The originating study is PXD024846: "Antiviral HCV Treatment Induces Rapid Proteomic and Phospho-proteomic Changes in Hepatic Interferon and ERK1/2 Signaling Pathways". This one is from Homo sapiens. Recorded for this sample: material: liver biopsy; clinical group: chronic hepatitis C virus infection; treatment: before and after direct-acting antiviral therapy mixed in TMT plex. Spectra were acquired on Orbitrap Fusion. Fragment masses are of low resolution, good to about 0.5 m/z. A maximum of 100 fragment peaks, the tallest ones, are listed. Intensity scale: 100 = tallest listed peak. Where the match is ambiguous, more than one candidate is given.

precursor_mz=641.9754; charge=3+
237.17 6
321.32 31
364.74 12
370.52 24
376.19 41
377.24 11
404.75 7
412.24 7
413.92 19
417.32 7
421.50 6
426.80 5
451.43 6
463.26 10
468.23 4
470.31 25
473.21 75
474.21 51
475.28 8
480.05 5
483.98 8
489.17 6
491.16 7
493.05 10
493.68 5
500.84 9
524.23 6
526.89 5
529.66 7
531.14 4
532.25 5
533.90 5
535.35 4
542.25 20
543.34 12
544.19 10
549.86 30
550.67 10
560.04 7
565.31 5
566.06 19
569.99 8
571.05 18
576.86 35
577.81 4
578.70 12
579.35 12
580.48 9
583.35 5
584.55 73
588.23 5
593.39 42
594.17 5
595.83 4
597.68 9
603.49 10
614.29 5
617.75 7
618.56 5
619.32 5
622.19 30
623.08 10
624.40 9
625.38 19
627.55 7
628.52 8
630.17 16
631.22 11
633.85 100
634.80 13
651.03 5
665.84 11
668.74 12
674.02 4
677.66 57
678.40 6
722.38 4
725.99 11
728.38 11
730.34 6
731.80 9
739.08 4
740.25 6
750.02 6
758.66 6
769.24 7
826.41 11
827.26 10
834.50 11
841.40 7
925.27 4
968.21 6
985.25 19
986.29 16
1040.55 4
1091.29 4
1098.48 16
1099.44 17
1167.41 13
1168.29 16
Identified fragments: 376.19 -> y1+ +K[TMT6plex]; 473.21 -> y2+ +P; 826.41 -> y5+ +SVS[Phospho]; 413.92 -> y5++; 470.31 -> y6++ +L; 578.70 -> y8++ +SE; 769.24 -> b5+; 985.25 -> b7+ +SE; 493.05 -> b7++; 1098.48 -> b8+ +L; 549.86 -> b8++; 593.39 -> b9++ +S; 542.25 -> y3-H3PO4+; 622.19 -> y3-H2O+; 728.38 -> y5-H3PO4+; 364.74 -> y5-H3PO4++; 841.40 -> y6-H3PO4+; 500.84 -> b8-H3PO4++; 1167.41 -> b9-H2O+; 584.55 -> b9-H2O++; 633.85 -> b10-H2O++; 677.66 -> b11-H3PO4++; 377.24 -> y1+ iso1; 623.08 -> y3-H2O+ iso1
Candidates:
1. [TMT6plex]-SGS[Phospho]LDSELSVS[Phospho]PK[TMT6plex] | more likely than not
2. [TMT6plex]-S[Phospho]GSLDSELSVS[Phospho]PK[TMT6plex] | less likely
3. [TMT6plex]-SGSLDS[Phospho]ELSVS[Phospho]PK[TMT6plex] | less likely
Species: Homo sapiens